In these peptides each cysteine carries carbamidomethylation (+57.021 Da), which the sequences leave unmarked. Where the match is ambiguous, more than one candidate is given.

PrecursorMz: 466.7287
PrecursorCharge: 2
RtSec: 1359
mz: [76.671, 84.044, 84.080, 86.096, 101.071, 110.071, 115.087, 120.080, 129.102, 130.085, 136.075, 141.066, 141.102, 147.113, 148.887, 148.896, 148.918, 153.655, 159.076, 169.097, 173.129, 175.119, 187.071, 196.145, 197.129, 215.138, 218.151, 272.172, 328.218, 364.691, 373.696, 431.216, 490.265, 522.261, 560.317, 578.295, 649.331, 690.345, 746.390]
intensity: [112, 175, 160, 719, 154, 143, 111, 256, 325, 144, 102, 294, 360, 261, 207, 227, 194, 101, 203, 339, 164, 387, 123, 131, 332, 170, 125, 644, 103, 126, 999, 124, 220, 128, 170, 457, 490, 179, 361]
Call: ADPASSWAK [secure, 99%]
Modifications: none; Elemental formula: C41H61N11O14; Bond coverage: 5 of 8; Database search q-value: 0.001; Neutral mass: 931.443 Da; Order not shown by the fragments: A1-D2, S5-W7
Identified fragments:
ion	m/z
y7++	373.696
y6	649.331
y5	578.295
y7	746.390
y1-H2O	129.102
y1	147.113
a2	159.076
imm K-NH3	84.080
y1-NH3	130.085
y7-H2O++	364.691
y2	218.151
b2	187.071

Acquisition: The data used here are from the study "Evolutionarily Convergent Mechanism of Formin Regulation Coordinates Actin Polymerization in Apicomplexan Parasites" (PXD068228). Sample origin: Toxoplasma gondii ME49. Sample details: strain: ME49; extract: in-gel tryptic digest. enzyme=trypsin. The experiment used Orbitrap Eclipse as its mass spectrometer.